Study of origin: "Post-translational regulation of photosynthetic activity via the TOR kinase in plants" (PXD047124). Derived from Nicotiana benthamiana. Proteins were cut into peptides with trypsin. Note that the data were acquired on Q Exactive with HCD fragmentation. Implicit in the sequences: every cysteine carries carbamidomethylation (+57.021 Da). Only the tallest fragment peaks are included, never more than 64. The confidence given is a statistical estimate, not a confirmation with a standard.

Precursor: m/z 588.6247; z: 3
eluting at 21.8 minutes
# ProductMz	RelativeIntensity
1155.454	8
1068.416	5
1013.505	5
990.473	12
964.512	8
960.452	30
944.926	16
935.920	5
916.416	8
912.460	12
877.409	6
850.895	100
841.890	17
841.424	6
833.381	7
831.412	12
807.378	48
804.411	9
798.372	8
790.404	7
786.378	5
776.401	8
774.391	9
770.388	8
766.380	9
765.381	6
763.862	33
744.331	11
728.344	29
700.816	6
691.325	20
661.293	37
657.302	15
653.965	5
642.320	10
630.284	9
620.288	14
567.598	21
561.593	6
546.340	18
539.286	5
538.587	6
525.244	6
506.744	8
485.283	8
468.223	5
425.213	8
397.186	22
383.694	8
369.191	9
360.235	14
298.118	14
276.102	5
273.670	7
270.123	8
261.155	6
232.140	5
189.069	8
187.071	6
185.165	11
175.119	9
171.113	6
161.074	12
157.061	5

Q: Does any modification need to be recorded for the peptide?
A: The answer is no.

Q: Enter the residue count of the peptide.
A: It has 15 residues.

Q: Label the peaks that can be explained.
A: 261.16 y2 +NK, 620.29 y5 +TEE, 691.33 y6 +A, 804.41 y7 +L, 990.47 y9 +GE, 774.39 b6, 831.41 b7 +G, 960.45 b8 +E, 916.42 y8-NH3

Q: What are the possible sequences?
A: RFQNDIGELATEENK
Match probability: 99%

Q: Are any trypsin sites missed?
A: missed=1; after R1.

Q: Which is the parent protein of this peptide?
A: Translation initiation factor IF-3 (LOC104227157, A0A1U7WTR5, Nicotiana sylvestris), residues 214 to 228 (other genes whose proteins hold it: 1).